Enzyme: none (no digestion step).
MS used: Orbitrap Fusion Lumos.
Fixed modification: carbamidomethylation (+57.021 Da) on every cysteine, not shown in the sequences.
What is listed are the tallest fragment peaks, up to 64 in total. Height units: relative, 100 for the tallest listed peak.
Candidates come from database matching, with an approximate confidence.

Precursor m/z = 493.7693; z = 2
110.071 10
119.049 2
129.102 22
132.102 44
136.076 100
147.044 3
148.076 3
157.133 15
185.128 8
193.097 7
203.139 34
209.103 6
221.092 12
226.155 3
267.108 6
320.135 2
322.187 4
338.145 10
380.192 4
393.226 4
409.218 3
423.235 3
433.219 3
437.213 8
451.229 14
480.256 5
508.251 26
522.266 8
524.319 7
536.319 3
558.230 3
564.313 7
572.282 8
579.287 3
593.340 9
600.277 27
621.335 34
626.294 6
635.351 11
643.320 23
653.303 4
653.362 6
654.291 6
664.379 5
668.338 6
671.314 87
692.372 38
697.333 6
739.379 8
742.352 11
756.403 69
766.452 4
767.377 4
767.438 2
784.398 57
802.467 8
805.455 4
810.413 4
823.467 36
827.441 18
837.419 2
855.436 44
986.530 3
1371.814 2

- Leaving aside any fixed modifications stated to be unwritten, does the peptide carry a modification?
  The answer is no.

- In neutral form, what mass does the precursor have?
  The expression (m/z − 1.00728) × 2 evaluates to 985.524 Da.

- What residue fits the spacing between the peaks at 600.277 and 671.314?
  The peaks are 71.037 apart, matching alanine (A) with residue mass 71.037.

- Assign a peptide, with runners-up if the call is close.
  - YGIEHALAL (prob. 0.99)

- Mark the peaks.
  132.102 (y1), 203.139 (y2), 524.319 (y5), 653.362 (y6), 766.452 (y7), 823.467 (y8), 221.092 (b2), 600.277 (b5), 671.314 (b6), 784.398 (b7), 855.436 (b8), 185.128 (y2-H2O), 635.351 (y6-H2O), 805.455 (y8-H2O), 653.303 (b6-H2O), 837.419 (b8-H2O), 193.097 (a2), 572.282 (a5), 643.320 (a6), 756.403 (a7), 827.441 (a8), 986.530 (precursor), 209.103 (internal HA), 267.108 (internal EH), 320.135 (internal EHA-H2O), 322.187 (internal HAL), 338.145 (internal EHA), 380.192 (internal IEH), 393.226 (internal HALA), 437.213 (internal GIEH), 451.229 (internal IEHA), 110.071 (Imm-H), 136.076 (Imm-Y)

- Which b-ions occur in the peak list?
  b2, b5, b6, b7 and b8.

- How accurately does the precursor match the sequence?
  +0.8 ppm, based on a calculated m/z of 493.7689.